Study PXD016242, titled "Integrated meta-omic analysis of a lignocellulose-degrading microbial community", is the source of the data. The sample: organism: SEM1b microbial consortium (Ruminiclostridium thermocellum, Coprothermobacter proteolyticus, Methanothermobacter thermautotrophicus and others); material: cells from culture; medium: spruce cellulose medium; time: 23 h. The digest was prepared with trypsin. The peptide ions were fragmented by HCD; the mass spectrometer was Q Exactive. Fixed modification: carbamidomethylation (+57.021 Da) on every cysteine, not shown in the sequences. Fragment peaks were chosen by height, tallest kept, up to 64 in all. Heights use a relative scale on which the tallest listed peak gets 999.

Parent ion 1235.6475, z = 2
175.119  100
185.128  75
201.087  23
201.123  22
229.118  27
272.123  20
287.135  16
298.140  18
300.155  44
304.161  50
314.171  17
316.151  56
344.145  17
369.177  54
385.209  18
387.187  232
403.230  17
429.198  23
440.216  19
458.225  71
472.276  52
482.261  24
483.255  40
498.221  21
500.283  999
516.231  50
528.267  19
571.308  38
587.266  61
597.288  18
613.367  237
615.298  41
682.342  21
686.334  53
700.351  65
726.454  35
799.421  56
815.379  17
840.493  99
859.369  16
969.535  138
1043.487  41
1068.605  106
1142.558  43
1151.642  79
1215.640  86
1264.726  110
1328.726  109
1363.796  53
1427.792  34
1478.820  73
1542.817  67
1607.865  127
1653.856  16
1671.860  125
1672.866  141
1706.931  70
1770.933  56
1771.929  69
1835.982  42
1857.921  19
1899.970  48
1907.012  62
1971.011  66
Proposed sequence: AISDIAEVEDVLM(ox)VENIIPVER (firm)
Modifications: oxidation on M13 | Calculated mass: 2469.2673 Da | Error: +5.3 ppm | Matched intensity: 90% | Bond coverage: 18 of 21 | Protein: Homoserine dehydrogenase (Cthe_0290, A3DC50) | Location: 407-428 | Measured neutral mass: 2469.280 Da
Matched peaks:
175.119  y1 +R
304.161  y2 +E
403.230  y3 +V
500.283  y4 +P
613.367  y5 +I
726.454  y6 +I
840.493  y7 +N
969.535  y8 +E
1068.605  y9 +V
1215.640  y10 +M(ox)
1328.726  y11 +L
1427.792  y12 +V
1542.817  y13 +D
1671.860  y14 +E
1770.933  y15 +V
1899.970  y16 +E
185.128  b2 +AI
387.187  b4 +SD
571.308  b6 +IA
700.351  b7 +E
799.421  b8 +V
1043.487  b10 +ED
1142.558  b11 +V
1857.921  b17
1971.011  b18 +I
287.135  y2-NH3
483.255  y4-NH3
1151.642  y10-CH4SO
1264.726  y11-CH4SO
1363.796  y12-CH4SO
1478.820  y13-CH4SO
1607.865  y14-CH4SO
1653.856  y14-H2O
1706.931  y15-CH4SO
1835.982  y16-CH4SO
1907.012  y17-CH4SO
369.177  b4-H2O
482.261  b5-H2O
682.342  b7-H2O
201.087  internal AE
201.123  internal IS
229.118  internal DI
298.140  internal ISD-H2O
300.155  internal DIA
314.171  internal IAE
316.151  internal ISD
344.145  internal VED
429.198  internal DIAE
1672.866  y14+i
1771.929  y15+i